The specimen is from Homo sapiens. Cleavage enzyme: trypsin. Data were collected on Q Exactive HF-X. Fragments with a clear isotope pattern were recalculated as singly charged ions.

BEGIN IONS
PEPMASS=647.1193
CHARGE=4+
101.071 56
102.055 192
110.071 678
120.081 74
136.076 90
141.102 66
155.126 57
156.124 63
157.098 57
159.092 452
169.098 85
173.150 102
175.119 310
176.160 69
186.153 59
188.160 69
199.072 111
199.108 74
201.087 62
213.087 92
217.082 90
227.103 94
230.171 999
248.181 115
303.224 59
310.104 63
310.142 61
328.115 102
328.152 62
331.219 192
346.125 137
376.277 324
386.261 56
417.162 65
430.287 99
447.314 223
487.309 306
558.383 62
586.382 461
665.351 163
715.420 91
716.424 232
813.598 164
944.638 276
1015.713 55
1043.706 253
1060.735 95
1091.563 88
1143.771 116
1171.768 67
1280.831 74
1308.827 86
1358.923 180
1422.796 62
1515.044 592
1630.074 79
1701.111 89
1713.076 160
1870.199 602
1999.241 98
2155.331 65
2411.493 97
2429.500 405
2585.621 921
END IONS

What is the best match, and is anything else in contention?
[TMT6plex]-K[TMT6plex]LIMVQHWPETVC[Carbamidomethyl]EK[TMT6plex] - 0.99

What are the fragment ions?
101.071 = imm(Q), 102.055 = imm(E), 110.071 = imm(H), 159.092 = imm(W), 230.171 = intact tag, 310.142 = int(PET-H2O), 328.152 = int(PET), 376.277 = y1, 487.309 = y2-H2O, 586.382 = b6 2+, 665.351 = y3, 813.598 = b3, 944.638 = b4, 1015.713 = a5, 1043.706 = b5, 1091.563 = y7, 1143.771 = a6, 1171.768 = b6, 1280.831 = a7, 1308.827 = b7

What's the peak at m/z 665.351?
m/z 665.351 is due to y3, that is, the last 3 residues (CEK), charge 1+.

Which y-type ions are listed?
y1, y3 and y7.

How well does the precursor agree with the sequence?
Theory gives m/z 647.1192; the error is then +0.1 ppm.